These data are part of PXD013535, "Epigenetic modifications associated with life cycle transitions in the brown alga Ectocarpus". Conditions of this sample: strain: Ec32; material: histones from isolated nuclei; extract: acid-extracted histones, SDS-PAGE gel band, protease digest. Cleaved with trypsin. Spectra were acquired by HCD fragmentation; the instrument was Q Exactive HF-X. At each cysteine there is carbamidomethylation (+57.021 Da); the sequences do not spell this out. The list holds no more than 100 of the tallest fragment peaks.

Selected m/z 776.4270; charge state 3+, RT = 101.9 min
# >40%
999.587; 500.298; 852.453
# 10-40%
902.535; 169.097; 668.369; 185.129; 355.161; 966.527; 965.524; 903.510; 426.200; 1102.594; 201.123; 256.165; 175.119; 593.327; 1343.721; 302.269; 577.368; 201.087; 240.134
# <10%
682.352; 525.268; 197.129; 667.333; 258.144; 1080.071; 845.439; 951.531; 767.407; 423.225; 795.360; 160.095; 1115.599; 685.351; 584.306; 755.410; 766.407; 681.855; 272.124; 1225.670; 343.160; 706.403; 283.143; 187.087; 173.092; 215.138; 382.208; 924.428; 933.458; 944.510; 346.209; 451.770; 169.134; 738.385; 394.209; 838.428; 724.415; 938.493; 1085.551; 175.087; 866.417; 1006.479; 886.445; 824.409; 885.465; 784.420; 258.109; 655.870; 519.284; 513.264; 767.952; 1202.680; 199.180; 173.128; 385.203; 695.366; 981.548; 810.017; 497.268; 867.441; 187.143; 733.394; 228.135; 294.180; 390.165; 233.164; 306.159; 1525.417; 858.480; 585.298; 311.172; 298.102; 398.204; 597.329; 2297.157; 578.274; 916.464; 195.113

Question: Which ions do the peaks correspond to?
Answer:
| m/z | ion |
|---|---|
| 423.225 | y3+ |
| 593.327 | y5+ |
| 706.403 | y6+ |
| 902.535 | y8+ |
| 451.770 | y8++ |
| 999.587 | y9+ |
| 500.298 | y9++ |
| 1343.721 | y12+ |
| 185.129 | b2+ |
| 256.165 | b3+ |
| 385.203 | b4+ |
| 513.264 | b6+ |
| 584.306 | b7+ |
| 685.351 | b8+ |
| 784.420 | b9+ |
| 885.465 | b10+ |
| 258.144 | y2-H2O+ |
| 519.284 | y4-NH3+ |
| 667.333 | b8-H2O+ |
| 766.407 | b9-H2O+ |
| 966.527 | b11-H2O+ |
| 258.109 | EAG internal |
| 272.124 | AEA internal |
| 294.180 | PPV internal |
| 577.368 | PPVLGI internal |

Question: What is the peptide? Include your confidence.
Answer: ALAEAGATVTVGTWPPVLGIFEK 99%

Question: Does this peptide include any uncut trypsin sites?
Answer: Missed sites: 0.

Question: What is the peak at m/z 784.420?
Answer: Ion b9+ is the peak at m/z 784.420: the first 9 residues (ALAEAGATV), charge 1+.

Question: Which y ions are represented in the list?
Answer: y3, y5, y6, y8, y9 and y12.